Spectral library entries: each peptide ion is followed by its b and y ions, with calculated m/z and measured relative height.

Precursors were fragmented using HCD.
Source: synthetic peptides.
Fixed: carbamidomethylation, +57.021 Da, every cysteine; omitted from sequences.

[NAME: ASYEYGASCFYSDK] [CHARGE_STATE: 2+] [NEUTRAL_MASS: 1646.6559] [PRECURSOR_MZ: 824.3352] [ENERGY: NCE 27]
# Mass  Intensity  Annotation
147.1128  30  y1
159.0764  40  b2
262.1397  50  y2
322.1397  110  b3
349.1718  170  y3
451.1823  200  b4
512.2351  150  y4
599.2477  70  y10²⁺
614.2457  40  b5
659.3035  100  y5
671.2672  30  b6
742.3043  20  b7
745.3007  30  y12²⁺
819.3342  130  y6
906.3662  380  y7
977.4033  210  y8
1034.4248  999  y9
1197.4882  839  y10
1326.5306  270  y11
1489.5940  40  y12

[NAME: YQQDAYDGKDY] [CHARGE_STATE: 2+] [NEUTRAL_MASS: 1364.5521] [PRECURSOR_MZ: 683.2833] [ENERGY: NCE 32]
# Mass  Intensity  Annotation
182.0812  140  y1
292.1292  999  b2
297.1081  190  y2
416.1796  240  y7²⁺
420.1878  90  b3
425.2031  200  y3
482.2245  470  y4
535.2329  40  b9²⁺
592.7463  90  b10²⁺
597.2515  330  y5
606.2518  30  b5
760.3148  220  y6
831.3519  140  y7
946.3788  140  y8
1074.4375  130  y9
1184.4855  20  b10
1202.4960  20  y10

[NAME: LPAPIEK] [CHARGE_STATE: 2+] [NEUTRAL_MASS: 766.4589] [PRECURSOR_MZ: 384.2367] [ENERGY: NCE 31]
# Mass  Intensity  Annotation
147.1128  90  y1
211.1441  190  b2
243.6497  90  y4²⁺
276.1554  260  y2
282.1812  40  b3
327.6947  480  y6²⁺
379.2340  70  b4
389.2395  60  y3
486.2922  999  y4
557.3293  410  y5
654.3821  350  y6

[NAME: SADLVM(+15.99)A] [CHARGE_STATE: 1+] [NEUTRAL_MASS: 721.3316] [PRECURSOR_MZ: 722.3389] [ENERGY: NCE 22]
# Mass  Intensity  Annotation
237.0903  300  y2
274.1034  30  b3
336.1588  330  y3
387.1874  220  b4
449.2428  50  y4
486.2558  999  b5
564.2698  80  y5
633.2913  509  b6

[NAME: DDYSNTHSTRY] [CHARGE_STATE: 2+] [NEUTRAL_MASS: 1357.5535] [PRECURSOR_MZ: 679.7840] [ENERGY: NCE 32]
# Mass  Intensity  Annotation
231.0612  280  b2
439.2299  300  y3
439.7094  240  y7²⁺
483.2254  490  y8²⁺
526.2620  999  y4
564.7571  460  y9²⁺
589.2471  210  b10²⁺
663.3209  669  y5
764.3686  609  y6
878.4115  509  y7
965.4435  899  y8

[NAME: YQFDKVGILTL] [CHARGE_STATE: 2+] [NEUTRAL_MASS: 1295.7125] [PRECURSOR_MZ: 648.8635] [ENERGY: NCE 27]
# Mass  Intensity  Annotation
132.1019  80  y1
233.1496  639  y2
292.1292  829  b2
346.2336  90  y3
391.1976  30  b6²⁺
439.1976  70  b3
476.2504  40  b8²⁺
516.3392  20  y5
532.7924  60  b9²⁺
554.2245  40  b4
567.3319  30  y10²⁺
583.3162  120  b10²⁺
615.4076  30  y6
682.3195  30  b5
743.5026  50  y7
781.3879  90  b6
838.4094  60  b7
858.5295  180  y8
951.4935  360  b8
1005.5979  999  y9
1064.5775  380  b9
1133.6565  20  y10
1165.6252  50  b10

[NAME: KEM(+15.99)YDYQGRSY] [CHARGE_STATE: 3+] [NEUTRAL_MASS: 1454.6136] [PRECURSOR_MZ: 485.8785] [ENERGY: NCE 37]
# Mass  Intensity  Annotation
182.0812  70  y1
203.0938  20  b3²⁺
258.1448  40  b2
269.1132  130  y2
405.1802  190  b3
425.2143  50  y3
482.2358  999  y4
568.2436  120  b4
594.2611  130  b9²⁺
610.2944  470  y5
683.2705  410  b5
773.3577  100  y6
846.3339  40  b6
888.3846  10  y7

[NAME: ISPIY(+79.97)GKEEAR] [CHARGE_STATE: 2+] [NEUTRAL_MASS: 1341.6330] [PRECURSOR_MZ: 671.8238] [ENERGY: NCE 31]
# Mass  Intensity  Annotation
175.1190  10  y1
201.1234  20  b2
246.1561  50  y2
375.1987  10  y3
466.6973  40  y7²⁺
504.2412  20  y4
523.2393  40  y8²⁺
571.7657  999  y9²⁺
615.2817  180  y10²⁺
689.3577  60  y6
932.3873  90  y7
1045.4714  30  y8
1142.5242  50  y9

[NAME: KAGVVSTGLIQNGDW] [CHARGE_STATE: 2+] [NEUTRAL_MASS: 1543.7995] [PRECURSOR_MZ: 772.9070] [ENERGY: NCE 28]
# Mass  Intensity  Annotation
200.1394  50  b2
205.0972  849  y1
257.1608  30  b3
320.1241  440  y2
356.2292  270  b4
377.1456  110  y3
407.2451  50  b9²⁺
455.2976  569  b5
463.7871  50  b10²⁺
491.1885  260  y4
527.8164  40  b11²⁺
542.3297  160  b6
584.8379  60  b12²⁺
613.3486  130  b13²⁺
619.2471  390  y5
643.3774  160  b7
670.8621  80  b14²⁺
700.3988  130  b8
732.3311  120  y6
813.4828  699  b9
902.4366  30  y8
926.5670  999  b10
1003.4843  20  y9
1054.6255  470  b11
1090.5164  50  y10
1168.6685  150  b12
1189.5848  30  y11
1225.6899  90  b13
1340.7168  280  b14